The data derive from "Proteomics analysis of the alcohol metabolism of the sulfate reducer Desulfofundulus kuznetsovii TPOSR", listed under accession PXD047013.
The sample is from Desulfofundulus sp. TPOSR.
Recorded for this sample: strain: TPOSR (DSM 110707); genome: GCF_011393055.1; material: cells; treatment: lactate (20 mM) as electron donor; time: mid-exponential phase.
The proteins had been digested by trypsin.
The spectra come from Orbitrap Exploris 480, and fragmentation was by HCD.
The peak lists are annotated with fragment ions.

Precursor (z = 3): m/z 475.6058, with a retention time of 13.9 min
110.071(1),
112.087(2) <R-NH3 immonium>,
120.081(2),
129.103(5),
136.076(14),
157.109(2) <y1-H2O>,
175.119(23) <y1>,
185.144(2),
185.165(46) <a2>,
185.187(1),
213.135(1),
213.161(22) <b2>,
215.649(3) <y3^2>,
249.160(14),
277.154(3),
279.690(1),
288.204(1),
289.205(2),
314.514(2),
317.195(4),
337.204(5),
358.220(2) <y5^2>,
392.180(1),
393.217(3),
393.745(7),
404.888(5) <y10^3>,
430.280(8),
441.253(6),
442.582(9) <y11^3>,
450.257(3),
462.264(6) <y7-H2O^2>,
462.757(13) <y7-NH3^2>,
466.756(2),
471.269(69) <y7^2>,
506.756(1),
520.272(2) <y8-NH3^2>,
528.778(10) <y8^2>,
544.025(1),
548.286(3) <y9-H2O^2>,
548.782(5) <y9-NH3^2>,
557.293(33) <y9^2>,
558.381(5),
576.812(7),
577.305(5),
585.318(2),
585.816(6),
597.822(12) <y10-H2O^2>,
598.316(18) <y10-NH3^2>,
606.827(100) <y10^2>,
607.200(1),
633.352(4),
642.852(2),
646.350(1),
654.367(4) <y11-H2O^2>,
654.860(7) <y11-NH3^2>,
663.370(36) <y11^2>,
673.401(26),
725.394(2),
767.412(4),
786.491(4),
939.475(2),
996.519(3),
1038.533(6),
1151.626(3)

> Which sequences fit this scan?
VLVGDPEREVRR - 0.99